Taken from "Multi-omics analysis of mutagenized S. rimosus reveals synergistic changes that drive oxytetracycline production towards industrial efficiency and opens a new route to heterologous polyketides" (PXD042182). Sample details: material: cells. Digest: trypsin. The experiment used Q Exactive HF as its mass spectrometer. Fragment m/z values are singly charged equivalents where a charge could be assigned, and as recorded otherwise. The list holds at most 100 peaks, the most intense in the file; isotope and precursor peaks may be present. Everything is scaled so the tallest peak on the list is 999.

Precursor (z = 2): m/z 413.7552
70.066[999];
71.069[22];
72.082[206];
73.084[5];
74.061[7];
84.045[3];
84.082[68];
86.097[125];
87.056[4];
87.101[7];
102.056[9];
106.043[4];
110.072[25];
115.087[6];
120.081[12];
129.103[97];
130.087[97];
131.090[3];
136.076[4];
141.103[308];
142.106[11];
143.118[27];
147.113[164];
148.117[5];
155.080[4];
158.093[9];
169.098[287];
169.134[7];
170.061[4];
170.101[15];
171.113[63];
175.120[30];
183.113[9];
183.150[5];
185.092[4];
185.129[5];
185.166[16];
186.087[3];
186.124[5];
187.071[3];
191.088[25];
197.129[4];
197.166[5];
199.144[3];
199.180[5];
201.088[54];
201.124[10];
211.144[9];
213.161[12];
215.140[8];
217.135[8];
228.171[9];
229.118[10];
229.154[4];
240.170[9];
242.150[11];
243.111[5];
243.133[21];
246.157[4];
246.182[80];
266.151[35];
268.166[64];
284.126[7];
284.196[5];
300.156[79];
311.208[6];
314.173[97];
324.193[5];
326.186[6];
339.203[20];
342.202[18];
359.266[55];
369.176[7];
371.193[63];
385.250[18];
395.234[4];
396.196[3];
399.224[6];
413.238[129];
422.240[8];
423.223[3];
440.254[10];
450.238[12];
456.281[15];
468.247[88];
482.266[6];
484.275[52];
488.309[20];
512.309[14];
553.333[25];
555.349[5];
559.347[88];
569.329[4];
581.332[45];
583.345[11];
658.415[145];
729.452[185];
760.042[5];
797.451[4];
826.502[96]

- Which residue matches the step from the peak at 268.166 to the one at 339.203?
  Observed difference: 71.037. Matching residue: alanine (A). Residue mass: 71.037.

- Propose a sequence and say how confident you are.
  PAVAELVK
Confidence in the match: 99%

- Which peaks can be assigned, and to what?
  70.066 (immonium P) | 71.069 (immonium P M+1) | 72.082 (immonium V) | 73.084 (immonium V M+1) | 84.045 (immonium E-18) | 84.082 (immonium K-17) | 86.097 (immonium L/I) | 87.101 (immonium L/I M+1) | 102.056 (immonium E) | 129.103 (y1-18) | 130.087 (y1-17) | 131.090 (y1-17 M+1) | 141.103 (a2) | 142.106 (a2 M+1) | 143.118 (internal-AV-28) | 147.113 (y1) | 148.117 (y1 M+1) | 169.098 (b2) | 170.101 (b2 M+1) | 171.113 (internal-AV) | 185.166 (internal-LV-28) | 201.088 (internal-AE) | 213.161 (internal-LV) | 215.140 (internal-EL-28) | 228.171 (y2-18) | 229.154 (y2-17) | 240.170 (a3) | 242.150 (internal-AVA) | 243.133 (internal-EL) | 246.182 (y2) | 268.166 (b3) | 300.156 (internal-VAE) | 311.208 (a4) | 314.173 (internal-AEL) | 324.193 (internal-ELV-18) | 339.203 (b4) | 342.202 (internal-ELV) | 359.266 (y3) | 371.193 (internal-AVAE) | 413.238 (internal-VAEL) | 440.254 (a5) | 450.238 (b5-18) | 468.247 (b5) | 488.309 (y4) | 553.333 (a6) | 559.347 (y5) | 581.332 (b6) | 658.415 (y6) | 729.452 (y7) | 826.502 (precursor)